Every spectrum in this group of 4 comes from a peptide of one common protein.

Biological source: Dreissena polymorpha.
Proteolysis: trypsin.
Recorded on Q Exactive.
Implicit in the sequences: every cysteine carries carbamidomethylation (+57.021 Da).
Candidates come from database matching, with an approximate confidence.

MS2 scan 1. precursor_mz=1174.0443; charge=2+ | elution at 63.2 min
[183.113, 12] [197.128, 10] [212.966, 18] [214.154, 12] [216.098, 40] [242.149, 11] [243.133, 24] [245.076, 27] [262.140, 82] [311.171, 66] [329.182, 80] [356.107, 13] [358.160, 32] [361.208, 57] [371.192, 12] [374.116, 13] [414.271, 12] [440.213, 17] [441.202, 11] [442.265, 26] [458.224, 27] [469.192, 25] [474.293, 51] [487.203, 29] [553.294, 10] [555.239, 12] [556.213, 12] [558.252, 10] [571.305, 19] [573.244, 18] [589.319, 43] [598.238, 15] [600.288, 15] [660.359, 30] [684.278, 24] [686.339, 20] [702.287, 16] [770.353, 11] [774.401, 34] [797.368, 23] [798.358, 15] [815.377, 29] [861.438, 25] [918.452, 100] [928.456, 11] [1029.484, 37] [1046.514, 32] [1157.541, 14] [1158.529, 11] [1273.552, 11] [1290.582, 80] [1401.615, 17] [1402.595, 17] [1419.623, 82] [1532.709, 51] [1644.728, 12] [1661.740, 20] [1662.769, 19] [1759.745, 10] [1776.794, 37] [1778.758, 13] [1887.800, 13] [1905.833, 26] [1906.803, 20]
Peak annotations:
262.140 → y2 +DK
361.208 → y3 +V
474.293 → y4 +L
589.319 → y5 +D
660.359 → y6 +A
774.401 → y7 +N
861.438 → y8 +S
918.452 → y9 +G
1046.514 → y10 +Q
1290.582 → y12 +DE
1419.623 → y13 +E
1532.709 → y14 +L
1661.740 → y15 +E
1776.794 → y16 +D
1905.833 → y17 +E
329.182 → b3 +ISQ
442.265 → b4 +L
571.305 → b5 +E
686.339 → b6 +D
815.377 → b7 +E
928.456 → b8 +L
1029.484 → y10-17
1157.541 → y11-18
1158.529 → y11-17
1273.552 → y12-17
1401.615 → y13-18
1402.595 → y13-17
1644.728 → y15-17
1759.745 → y16-17
1887.800 → y17-18
183.113 → b2-18
311.171 → b3-18
553.294 → b5-18
797.368 → b7-18
798.358 → b7-17
414.271 → a4
214.154 → internal QL-28
216.098 → internal SQ
242.149 → internal QL
243.133 → internal LE
245.076 → internal ED
358.160 → internal LED
371.192 → internal QLE
458.224 → internal SQLE
487.203 → internal LEDE
Hits:
1. ISQLEDELEDEQGSNADLVDK (very high)

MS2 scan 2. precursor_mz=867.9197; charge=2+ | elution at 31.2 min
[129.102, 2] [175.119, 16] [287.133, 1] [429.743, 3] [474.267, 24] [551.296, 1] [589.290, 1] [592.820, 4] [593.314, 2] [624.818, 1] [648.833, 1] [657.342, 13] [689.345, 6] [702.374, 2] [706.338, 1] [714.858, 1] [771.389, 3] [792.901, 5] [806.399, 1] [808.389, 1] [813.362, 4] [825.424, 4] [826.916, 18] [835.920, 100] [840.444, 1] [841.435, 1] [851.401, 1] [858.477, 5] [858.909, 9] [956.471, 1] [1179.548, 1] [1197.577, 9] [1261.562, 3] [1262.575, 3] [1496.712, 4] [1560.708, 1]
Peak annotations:
175.119 → y1 +R
474.267 → y4 +AVE
589.290 → y5 +D
702.374 → y6 +L
858.477 → y7 +R
429.743 → y7(2+)
551.296 → y9(2+) +KD
624.818 → y10(2+) +M(ox)
689.345 → y11(2+) +E
1261.562 → b10
1560.708 → b13 +AVE
287.133 → y2-17
841.435 → y7-17
956.471 → y8-17
592.820 → y10-64(2+)
657.342 → y11-64(2+)
813.362 → b7-64
1496.712 → b13-64
835.920 → prec-64(2+)
858.909 → prec-18(2+)
1262.575 → b10 13C
Hits:
1. ELDEM(ox)KDRLDAVER (very high)

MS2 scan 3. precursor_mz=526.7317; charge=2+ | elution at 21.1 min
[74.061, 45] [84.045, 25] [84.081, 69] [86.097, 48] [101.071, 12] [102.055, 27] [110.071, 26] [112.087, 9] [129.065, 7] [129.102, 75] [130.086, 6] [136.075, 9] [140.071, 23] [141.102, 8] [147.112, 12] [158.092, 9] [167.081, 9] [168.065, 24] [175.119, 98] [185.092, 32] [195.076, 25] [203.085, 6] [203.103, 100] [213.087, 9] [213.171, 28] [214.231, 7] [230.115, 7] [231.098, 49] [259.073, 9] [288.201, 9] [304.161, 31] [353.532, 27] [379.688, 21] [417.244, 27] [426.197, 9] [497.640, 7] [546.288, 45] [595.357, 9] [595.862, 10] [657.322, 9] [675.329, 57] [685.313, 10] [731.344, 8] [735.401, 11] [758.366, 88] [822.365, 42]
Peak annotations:
175.119 → y1 +R
304.161 → y2 +E
417.244 → y3 +L
546.288 → y4 +E
675.329 → y5 +E
822.365 → y6 +M(ox)
231.098 → b2 +TE
158.092 → y1-17
657.322 → y5-18
758.366 → y6-64
213.087 → b2-18
74.061 → a1
203.103 → a2
84.045 → imm(E-18)
86.097 → imm(L/I)
102.055 → imm(E)
112.087 → imm(R-17)
Hits:
1. TEM(ox)EELER (very high)

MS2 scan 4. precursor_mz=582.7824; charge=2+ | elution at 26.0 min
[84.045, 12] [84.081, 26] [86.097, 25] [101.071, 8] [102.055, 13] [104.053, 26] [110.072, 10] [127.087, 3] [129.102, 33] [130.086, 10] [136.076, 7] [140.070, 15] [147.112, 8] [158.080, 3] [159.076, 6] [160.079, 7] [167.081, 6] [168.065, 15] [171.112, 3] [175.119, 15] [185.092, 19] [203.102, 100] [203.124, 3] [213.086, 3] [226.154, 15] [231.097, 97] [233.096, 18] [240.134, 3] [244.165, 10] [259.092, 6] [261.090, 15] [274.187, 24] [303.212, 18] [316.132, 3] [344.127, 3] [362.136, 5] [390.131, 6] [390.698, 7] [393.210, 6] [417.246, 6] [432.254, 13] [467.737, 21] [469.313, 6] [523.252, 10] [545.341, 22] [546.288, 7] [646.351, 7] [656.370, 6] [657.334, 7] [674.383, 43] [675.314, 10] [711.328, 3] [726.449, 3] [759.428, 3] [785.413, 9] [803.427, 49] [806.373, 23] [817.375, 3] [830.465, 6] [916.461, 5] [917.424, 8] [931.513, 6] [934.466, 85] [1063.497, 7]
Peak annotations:
147.112 → y1 +K
303.212 → y2 +R
432.254 → y3 +E
545.341 → y4 +L
674.383 → y5 +E
803.427 → y6 +E
934.466 → y7 +M
467.737 → y7(2+)
1063.497 → y8 +E
231.097 → b2 +TE
362.136 → b3 +M
129.102 → y1-18
130.086 → y1-17
656.370 → y5-18
785.413 → y6-18
393.210 → y6-18(2+)
916.461 → y7-18
523.252 → y8-18(2+)
213.086 → b2-18
344.127 → b3-18
203.102 → a2
233.096 → internal EM-28
259.092 → internal EE
261.090 → internal EM
390.131 → internal EME
84.045 → imm(E-18)
84.081 → imm(K-17)
86.097 → imm(L/I)
102.055 → imm(E)
104.053 → imm(M)
Hits:
1. TEMEELERK (very high)

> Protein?
Myosin motor domain-containing protein (DPMN_026642, A0A9D4RDQ0).